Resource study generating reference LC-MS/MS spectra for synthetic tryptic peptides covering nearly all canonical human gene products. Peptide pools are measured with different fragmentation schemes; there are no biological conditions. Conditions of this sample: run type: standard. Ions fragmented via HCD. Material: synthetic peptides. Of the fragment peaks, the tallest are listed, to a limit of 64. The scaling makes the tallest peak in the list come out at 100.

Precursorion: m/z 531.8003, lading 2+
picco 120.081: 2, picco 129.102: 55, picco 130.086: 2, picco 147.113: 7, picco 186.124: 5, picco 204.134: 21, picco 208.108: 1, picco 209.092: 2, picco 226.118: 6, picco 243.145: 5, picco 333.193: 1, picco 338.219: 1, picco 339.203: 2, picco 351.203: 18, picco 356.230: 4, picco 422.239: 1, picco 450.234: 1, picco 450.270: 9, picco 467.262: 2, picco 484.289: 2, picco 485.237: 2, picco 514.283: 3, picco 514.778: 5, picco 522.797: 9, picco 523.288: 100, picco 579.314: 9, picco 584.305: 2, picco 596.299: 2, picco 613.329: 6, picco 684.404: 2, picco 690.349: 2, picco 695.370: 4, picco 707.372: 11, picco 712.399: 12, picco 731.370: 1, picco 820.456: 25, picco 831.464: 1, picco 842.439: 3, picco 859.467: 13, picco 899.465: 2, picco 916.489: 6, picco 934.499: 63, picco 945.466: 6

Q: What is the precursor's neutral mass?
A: That works out to 1061.586 Da: (m/z − 1.00728) × 2.

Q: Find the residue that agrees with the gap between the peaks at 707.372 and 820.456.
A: The separation is 113.084, consistent with leucine or isoleucine (L/I) at residue mass 113.084.

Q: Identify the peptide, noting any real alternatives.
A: KNLQEVFGK (0.99)

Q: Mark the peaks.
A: 120.081 (immonium F) | 129.102 (y1-H2O) | 130.086 (y1-NH3) | 147.113 (y1) | 186.124 (y2-H2O) | 204.134 (y2) | 226.118 (b2-NH3) | 243.145 (b2) | 333.193 (y3-H2O) | 338.219 (b3-H2O) | 339.203 (b3-NH3) | 351.203 (y3) | 356.230 (b3) | 450.234 (b8-NH3^2+) | 450.270 (y4) | 467.262 (b4-NH3) | 484.289 (b4) | 485.237 (internal NLQE) | 522.797 (precursor-H2O^2+) | 523.288 (precursor-NH3^2+) | 579.314 (y5) | 596.299 (b5-NH3) | 613.329 (b5) | 684.404 (a6) | 690.349 (y6-NH3) | 695.370 (b6-NH3) | 707.372 (y6) | 712.399 (b6) | 820.456 (y7) | 842.439 (b7-NH3) | 859.467 (b7) | 899.465 (b8-NH3) | 916.489 (b8) | 934.499 (y8)